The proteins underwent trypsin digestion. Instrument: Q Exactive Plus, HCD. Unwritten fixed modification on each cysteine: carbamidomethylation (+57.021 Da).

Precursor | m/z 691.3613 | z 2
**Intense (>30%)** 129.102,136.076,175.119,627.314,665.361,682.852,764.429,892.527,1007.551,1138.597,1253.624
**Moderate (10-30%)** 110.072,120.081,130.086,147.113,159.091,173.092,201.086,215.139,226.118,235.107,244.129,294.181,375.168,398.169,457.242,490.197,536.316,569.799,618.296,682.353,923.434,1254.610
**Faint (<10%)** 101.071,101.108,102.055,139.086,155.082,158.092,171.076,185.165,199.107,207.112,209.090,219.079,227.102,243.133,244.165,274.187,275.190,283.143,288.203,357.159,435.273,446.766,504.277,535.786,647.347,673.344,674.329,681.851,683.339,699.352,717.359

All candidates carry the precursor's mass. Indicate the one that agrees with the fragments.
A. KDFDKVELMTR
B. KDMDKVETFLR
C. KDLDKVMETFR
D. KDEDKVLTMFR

B

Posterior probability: 99%
Assignments: y(1)+ at 175.119, y(2)+ at 288.203, y(3)+ at 435.273, y(4)+ at 536.316, y(5)+ at 665.361, y(6)+ at 764.429, y(7)+ at 892.527, y(7)++ at 446.766, y(8)+ at 1007.551, y(8)++ at 504.277, y(9)+ at 1138.597, y(9)++ at 569.799, y(10)+ at 1253.624, y(10)++ at 627.314, b(2)+ at 244.129, b(3)+ at 375.168, b(4)+ at 490.197, b(5)+ at 618.296, b(6)+ at 717.359, y(1)-NH3+ at 158.092, y(5)-H2O+ at 647.347, b(2)-H2O+ at 226.118, b(2)-NH3+ at 227.102, b(3)-H2O+ at 357.159, b(6)-H2O+ at 699.352, a(1)+ at 101.108, precursor-H2O++ at 682.353, precursor-NH3++ at 682.852, imm E at 102.055, imm F at 120.081